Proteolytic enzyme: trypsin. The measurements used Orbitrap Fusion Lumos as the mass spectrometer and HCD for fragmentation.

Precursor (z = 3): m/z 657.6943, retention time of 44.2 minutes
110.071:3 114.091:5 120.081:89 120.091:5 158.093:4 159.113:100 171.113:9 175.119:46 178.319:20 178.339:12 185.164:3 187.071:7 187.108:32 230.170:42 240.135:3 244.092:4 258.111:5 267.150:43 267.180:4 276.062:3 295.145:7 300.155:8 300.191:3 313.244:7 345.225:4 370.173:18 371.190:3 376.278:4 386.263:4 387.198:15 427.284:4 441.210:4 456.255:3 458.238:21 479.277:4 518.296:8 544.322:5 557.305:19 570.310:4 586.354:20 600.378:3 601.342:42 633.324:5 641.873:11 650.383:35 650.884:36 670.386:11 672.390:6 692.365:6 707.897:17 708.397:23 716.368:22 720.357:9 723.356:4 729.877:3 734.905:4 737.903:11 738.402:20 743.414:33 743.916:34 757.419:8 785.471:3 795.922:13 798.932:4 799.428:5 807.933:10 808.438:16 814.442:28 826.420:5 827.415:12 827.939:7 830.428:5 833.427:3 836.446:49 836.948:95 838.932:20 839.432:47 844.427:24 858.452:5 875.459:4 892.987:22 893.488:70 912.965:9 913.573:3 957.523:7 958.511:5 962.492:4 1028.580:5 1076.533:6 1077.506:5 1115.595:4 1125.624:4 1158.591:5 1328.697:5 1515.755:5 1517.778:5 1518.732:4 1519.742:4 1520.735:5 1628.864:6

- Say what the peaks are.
  159.113 a2; 836.948 y14++ isotope; 836.446 y14++; 175.119 y1; 230.170 tag ion; 650.884 y10++ isotope; 650.383 y10++; 743.916 y12++ isotope; 743.414 y12++; 187.108 b2; 814.442 y8; 708.397 b12++ isotope; 892.987 y15++; 458.238 y4; 586.354 y9++; 557.305 y5; 370.173 y3-NH3; 707.897 b12++; 808.438 y13++ isotope; 387.198 y3; 641.873 y10-NH3++; 670.386 y6; 807.933 y13++; 757.419 y7; 300.155 int LGE; 827.939 y14-NH3++; 672.390 int ADQK(tmt); 258.111 int GEA; 799.428 y13-NH3++; 798.932 y13-H2O++; 158.093 y1-NH3; 441.210 y4-NH3; 734.905 y12-NH3++; 570.310 b9-H2O++; 371.190 int LGEA; 300.191 b3

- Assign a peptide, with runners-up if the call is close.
  SVLGEADQK(tmt)GSLVAPDR (99%)

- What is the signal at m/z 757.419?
  Ion y7 is the peak at m/z 757.419: the last 7 residues (SLVAPDR), charge 1+.

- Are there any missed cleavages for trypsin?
  missed=1; after K9.

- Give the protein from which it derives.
  Alanine--tRNA ligase, cytoplasmic (AARS1, P49588), residues 617 to 633.